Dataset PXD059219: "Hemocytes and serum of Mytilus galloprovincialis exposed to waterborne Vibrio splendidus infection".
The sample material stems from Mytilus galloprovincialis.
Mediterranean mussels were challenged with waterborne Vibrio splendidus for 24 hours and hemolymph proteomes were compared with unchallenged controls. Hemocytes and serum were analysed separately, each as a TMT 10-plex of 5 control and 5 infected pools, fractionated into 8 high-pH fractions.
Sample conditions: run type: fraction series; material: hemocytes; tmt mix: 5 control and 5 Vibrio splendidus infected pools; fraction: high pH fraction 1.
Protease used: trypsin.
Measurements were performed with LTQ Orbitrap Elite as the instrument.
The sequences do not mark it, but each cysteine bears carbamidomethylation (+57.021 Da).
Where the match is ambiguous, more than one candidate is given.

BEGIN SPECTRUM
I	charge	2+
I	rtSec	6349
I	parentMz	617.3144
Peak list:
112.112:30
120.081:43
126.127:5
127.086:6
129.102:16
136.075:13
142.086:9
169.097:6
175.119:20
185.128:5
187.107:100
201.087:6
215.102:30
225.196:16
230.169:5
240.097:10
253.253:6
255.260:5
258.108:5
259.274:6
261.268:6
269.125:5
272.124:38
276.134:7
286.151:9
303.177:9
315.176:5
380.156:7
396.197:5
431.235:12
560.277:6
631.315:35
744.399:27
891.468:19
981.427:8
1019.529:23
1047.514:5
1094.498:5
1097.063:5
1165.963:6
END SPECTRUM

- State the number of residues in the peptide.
  It contains 11 residues.

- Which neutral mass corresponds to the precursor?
  1232.614 Da, which is the difference m/z − 1.00728 multiplied by 2.

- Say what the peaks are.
  175.119  y(1)
303.177  y(2)
431.235  y(3)
560.277  y(4)
631.315  y(5)
744.399  y(6)
891.468  y(7)
1019.529  y(9)
215.102  b(2)
272.124  b(3)
286.151  y(2)-17
187.107  a(2)
185.128  int(LA)
201.087  int(AE)
240.097  int(EQ-18)
258.108  int(EQ)
276.134  int(GAF)
120.081  F immonium

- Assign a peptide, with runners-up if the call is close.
  1. DVGAFLAEQQR, 99%